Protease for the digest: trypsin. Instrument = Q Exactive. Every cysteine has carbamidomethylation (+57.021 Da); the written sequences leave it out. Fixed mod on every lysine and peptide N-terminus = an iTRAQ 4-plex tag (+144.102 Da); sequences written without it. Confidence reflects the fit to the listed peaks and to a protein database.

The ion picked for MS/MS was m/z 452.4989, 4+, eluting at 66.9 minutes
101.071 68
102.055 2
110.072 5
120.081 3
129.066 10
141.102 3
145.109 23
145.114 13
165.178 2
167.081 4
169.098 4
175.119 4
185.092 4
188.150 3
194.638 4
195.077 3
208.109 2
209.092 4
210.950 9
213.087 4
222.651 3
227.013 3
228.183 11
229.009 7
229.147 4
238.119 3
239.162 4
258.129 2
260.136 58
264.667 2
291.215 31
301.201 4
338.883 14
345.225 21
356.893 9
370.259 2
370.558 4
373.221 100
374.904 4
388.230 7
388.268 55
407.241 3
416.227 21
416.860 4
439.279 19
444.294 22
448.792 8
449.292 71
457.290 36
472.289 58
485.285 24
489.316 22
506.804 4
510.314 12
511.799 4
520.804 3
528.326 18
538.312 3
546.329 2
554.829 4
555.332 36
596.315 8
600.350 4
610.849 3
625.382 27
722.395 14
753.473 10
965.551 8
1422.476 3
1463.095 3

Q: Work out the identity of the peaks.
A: y1 (291.215), y2 (388.268), y2^2 (194.638), b1 (260.136), b2 (373.221), b3 (472.289), b4 (600.350), y2-18 (370.259), y3-98 (457.290), y3-98^2 (229.147), y4-98 (528.326), y4-98^2 (264.667), y5-98 (625.382), y6-98^2 (449.292), y7-98^2 (506.804), y8-98^2 (555.332), a2 (345.225), a3 (444.294), internal-PA-28 (141.102), internal-PA (169.098), internal-PD-28 (185.092), internal-PD (213.087), internal-DK (388.230), internal-PDK (485.285), imm. Q (101.071), whole tag (145.109)

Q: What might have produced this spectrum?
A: DLVQPDKPAS[Phospho]PK (almost certain)

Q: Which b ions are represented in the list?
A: b1, b2, b3 and b4.